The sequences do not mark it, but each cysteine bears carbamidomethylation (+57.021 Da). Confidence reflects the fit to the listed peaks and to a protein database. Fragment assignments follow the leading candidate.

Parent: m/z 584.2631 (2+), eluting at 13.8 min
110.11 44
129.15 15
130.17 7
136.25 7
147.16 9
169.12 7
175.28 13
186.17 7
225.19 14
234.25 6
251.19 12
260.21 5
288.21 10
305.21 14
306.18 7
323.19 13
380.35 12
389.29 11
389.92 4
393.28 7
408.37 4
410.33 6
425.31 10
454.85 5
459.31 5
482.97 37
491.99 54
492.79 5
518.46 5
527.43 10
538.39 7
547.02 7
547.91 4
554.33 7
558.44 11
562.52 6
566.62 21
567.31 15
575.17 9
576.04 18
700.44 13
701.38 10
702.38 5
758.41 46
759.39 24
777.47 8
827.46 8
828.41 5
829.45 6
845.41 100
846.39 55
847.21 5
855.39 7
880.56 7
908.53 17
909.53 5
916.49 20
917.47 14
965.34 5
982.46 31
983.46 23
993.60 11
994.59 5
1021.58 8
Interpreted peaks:
175.28  y(1)
425.31  y(3)
554.33  y(4)
701.38  y(5)
758.41  y(6)
845.41  y(7)
982.46  y(8)
491.99  y(8)^2
186.17  b(2)
323.19  b(3)
410.33  b(4)
993.60  b(9)
827.46  y(7)-H2O
482.97  y(8)-H2O^2
169.12  b(2)-NH3
305.21  b(3)-H2O
393.28  b(4)-NH3
575.17  precursor-H2O^2
110.11  imm. H
136.25  imm. Y
702.38  y(5) 13C
759.39  y(6) 13C
846.39  y(7) 13C
983.46  y(8) 13C
994.59  b(9) 13C
Possible identities:
- GQHSGFEYSR - 0.99
Modifications: none; Chemical formula: C50H70N16O17; Mass error: +1.0 ppm; Bonds covered: 7 of 9; From protein: Cystathionine gamma-lyase (CTH, P32929); Position in protein: 53-62; Protein's organism: Homo sapiens; Observed mass: 1166.512 Da; Residues the ladder does not order: G1-Q2, Y8-S9

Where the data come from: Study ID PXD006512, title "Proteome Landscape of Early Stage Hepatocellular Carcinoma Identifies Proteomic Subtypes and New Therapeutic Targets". Sampled organism(s): Homo sapiens. enzyme=trypsin. Measured on Orbitrap Fusion (HCD). Low-resolution MS/MS; allow 0.5 m/z on fragment masses.